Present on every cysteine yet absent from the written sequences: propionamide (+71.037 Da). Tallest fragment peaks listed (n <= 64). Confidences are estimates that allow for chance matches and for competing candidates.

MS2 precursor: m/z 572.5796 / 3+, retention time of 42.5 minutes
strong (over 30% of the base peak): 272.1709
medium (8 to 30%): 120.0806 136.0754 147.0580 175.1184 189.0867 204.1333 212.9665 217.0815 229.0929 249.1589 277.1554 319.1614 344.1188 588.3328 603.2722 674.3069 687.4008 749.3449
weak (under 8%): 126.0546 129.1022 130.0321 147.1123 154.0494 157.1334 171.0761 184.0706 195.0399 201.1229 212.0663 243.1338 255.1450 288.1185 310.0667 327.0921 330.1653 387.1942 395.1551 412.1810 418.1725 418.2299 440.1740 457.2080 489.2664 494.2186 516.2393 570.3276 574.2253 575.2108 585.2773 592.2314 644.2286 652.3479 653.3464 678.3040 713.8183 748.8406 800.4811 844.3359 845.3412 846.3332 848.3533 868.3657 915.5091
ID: YISGFGNECASEDPR, 0.90
Calculated mass: 1714.7257 Da; Protein match: Homogentisate 1,2-dioxygenase (HGD, A0A3Q1N7G4); Residues: 73-87; Species: Bos taurus; Neutral mass: 1714.717 Da; Order not fixed by the main ion series: Y1-I2, S3-E8
Marked peaks: 120.0806 [imm F] | 136.0754 [imm Y] | 175.1184 [y1] | 189.0867 [int SE-28] | 201.1229 [int IS] | 217.0815 [int SE] | 249.1589 [a2] | 255.1450 [y2-17] | 272.1709 [y2] | 277.1554 [b2] | 288.1185 [int ASE] | 387.1942 [y3] | 516.2393 [y4] | 603.2722 [y5] | 674.3069 [y6] | 848.3533 [y7]

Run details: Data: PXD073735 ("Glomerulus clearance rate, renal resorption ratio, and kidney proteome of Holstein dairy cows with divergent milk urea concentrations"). The material is from Bos taurus. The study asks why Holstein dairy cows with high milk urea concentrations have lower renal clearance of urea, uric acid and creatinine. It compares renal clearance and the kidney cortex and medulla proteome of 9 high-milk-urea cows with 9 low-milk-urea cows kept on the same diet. Sample conditions: strain: German Holstein; material: kidney cortex and medulla; medium: total mixed ration, 15% crude protein. Digestion enzyme: trypsin. Acquired on Q Exactive HF.